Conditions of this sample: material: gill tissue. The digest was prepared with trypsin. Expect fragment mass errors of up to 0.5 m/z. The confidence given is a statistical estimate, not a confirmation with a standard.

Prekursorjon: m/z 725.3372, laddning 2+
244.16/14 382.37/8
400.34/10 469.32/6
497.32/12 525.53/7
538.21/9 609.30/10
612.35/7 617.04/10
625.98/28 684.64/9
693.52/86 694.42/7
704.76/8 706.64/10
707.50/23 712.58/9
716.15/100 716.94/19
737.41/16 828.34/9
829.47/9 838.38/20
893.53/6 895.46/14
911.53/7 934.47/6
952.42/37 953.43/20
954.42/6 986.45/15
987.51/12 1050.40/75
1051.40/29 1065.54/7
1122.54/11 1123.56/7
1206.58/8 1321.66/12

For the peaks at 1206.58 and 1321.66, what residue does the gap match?
They sit 115.08 apart, and that matches aspartate (D) (residue mass 115.03).

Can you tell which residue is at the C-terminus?
K = lysine.

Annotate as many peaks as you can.
244.16 is b2, 382.37 is b4-H2O, 400.34 is b4, 469.32 is a5, 497.32 is b5, 612.35 is b6, 617.04 is b11 2+, 716.15 is parent-H2O 2+, 838.38 is y7, 953.43 is y8, 954.42 is y8 13C, 1050.40 is y9, 1051.40 is y9 13C, 1206.58 is y11, 1321.66 is y12

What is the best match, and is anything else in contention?
KDGVPDSWM[Oxidation]EAAK
P(correct): 99%

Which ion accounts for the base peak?
The peak at m/z 716.15 is parent-H2O 2+: the whole peptide after loss of water.